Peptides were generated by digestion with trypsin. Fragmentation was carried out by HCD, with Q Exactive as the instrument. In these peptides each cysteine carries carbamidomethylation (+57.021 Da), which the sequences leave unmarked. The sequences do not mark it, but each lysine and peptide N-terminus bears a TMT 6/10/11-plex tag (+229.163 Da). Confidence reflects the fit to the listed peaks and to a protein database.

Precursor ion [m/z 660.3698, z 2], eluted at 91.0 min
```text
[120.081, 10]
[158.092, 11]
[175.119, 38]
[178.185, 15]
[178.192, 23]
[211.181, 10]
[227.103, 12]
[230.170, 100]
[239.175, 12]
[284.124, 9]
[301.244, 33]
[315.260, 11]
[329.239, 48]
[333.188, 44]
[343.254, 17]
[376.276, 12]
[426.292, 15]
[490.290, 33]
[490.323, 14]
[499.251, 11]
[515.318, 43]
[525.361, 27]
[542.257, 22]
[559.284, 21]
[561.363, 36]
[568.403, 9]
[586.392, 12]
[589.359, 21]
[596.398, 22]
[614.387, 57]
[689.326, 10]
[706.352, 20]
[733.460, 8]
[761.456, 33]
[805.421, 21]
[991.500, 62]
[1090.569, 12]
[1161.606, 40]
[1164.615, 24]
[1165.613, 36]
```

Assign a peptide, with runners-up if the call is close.
* VWVFPEGTR, 99%

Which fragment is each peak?
175.12 is y1; 333.19 is y3; 559.28 is y5; 706.35 is y6; 805.42 is y7; 991.50 is y8; 329.24 is b1; 515.32 is b2; 614.39 is b3; 761.46 is b4; 158.09 is y1-17; 542.26 is y5-17; 689.33 is y6-17; 301.24 is a1; 586.39 is a3; 733.46 is a4; 227.10 is PE internal; 284.12 is PEG internal; 120.08 is imm F; 230.17 is intact tag

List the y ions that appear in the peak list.
y1, y3, y5, y6, y7 and y8.

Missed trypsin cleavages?
None were missed.